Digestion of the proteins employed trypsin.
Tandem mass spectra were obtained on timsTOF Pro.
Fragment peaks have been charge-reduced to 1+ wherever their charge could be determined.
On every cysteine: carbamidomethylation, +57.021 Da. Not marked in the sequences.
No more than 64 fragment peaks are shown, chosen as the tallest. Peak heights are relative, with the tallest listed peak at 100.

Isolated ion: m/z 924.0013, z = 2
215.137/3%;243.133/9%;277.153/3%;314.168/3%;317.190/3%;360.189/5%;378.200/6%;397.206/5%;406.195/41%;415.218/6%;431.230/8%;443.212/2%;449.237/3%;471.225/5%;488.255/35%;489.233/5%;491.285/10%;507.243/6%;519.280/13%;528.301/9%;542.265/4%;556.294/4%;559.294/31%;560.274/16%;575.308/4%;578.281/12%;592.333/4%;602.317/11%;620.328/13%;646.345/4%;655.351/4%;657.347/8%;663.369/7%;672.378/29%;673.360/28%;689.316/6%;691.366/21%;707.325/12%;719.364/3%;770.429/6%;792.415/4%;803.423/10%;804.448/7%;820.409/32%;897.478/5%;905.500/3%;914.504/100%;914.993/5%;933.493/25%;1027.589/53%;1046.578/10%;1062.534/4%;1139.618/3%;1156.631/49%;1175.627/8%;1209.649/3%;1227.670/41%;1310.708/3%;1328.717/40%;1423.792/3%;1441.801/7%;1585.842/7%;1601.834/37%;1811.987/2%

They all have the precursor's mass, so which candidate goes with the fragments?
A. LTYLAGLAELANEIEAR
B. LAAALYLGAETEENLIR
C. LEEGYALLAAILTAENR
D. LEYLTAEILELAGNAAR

Choose D, LEYLTAEILELAGNAAR. Tally of matched b and y ions: 4 for A, 0 for B, 2 for C and 21 for D.

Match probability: 99%
Peaks accounted for: 317.190 is y3 | 431.230 is y4 | 488.255 is y5 | 559.294 is y6 | 672.378 is y7 | 914.504 is y9 | 1027.589 is y10 | 1156.631 is y11 | 1227.670 is y12 | 1328.717 is y13 | 1441.801 is y14 | 243.133 is b2 | 406.195 is b3 | 519.280 is b4 | 620.328 is b5 | 691.366 is b6 | 820.409 is b7 | 933.493 is b8 | 1046.578 is b9 | 1175.627 is b10 | 1601.834 is b15 | 471.225 is y5-17 | 542.265 is y6-17 | 655.351 is y7-17 | 897.478 is y9-17 | 449.237 is y9-17^2 | 1209.649 is y12-18 | 1310.708 is y13-18 | 1423.792 is y14-18 | 602.317 is b5-18 | 673.360 is b6-18 | 215.137 is a2 | 378.200 is a3 | 491.285 is a4 | 592.333 is a5 | 663.369 is a6 | 792.415 is a7 | 905.500 is a8 | 914.993 is precursor-18^2 | 277.153 is internal YL | 314.168 is internal AEI | 415.218 is internal LTAE | 507.243 is internal EYLT